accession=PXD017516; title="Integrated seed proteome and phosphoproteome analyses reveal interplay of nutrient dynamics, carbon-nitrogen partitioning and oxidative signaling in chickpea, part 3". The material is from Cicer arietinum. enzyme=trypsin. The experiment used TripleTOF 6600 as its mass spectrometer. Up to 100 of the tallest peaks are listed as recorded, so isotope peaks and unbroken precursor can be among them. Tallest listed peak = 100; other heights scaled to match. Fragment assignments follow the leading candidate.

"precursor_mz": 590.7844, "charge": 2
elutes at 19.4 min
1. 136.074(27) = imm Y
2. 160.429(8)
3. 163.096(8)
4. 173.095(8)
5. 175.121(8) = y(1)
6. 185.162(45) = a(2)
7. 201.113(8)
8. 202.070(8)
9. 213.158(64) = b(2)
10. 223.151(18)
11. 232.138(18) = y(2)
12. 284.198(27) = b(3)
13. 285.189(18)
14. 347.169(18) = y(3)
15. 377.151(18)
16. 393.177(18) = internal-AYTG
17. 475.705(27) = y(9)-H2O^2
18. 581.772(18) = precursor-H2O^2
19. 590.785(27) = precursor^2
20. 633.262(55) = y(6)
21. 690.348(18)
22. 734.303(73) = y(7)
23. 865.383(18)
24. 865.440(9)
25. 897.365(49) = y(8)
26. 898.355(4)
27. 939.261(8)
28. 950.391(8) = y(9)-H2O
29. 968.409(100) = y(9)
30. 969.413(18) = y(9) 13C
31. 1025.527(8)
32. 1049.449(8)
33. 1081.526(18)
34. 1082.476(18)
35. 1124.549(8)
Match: VLAYTGNDDGR (prob. 99%)
Mods: none
Formula: C49H77N15O19
Calculated mass: 1179.5520 Da
Precursor mass error: +1.9 ppm
Backbone bonds with an ion: 7 of 10
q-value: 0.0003
Observed mass: 1179.554 Da